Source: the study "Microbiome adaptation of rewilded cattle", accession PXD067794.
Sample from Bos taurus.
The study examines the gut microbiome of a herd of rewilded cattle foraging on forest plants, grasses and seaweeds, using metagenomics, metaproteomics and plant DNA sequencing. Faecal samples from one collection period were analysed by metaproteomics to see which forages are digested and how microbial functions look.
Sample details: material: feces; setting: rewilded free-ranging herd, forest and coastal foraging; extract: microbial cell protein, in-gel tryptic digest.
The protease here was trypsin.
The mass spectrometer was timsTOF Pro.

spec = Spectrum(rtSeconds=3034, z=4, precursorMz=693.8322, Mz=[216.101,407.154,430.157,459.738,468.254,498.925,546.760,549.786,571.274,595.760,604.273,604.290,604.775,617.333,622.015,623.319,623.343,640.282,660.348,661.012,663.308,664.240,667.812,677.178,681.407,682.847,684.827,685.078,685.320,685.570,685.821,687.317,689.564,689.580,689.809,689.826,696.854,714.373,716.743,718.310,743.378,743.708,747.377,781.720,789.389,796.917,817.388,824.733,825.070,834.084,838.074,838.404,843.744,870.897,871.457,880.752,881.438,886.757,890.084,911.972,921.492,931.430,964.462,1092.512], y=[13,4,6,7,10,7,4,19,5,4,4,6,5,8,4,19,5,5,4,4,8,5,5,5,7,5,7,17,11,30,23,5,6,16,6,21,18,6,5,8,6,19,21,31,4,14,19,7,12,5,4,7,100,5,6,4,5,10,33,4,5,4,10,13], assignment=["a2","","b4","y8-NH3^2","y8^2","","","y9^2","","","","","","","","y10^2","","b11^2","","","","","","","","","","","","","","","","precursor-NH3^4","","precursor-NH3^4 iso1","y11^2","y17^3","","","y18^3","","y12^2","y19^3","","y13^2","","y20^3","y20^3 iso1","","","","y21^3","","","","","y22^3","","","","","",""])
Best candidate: NEGEDSYRTQVTFFYPSGLSYRR [99%]
Modified residues: none | Elemental formula: C123H178N34O40 | Calculated mass: 2771.2940 Da | Precursor error: +2.1 ppm | Share of listed intensity explained: 48% | Cleavages seen: 12 of 22 | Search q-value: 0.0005 | Order taken from the database: Y7-Q10, P16-R23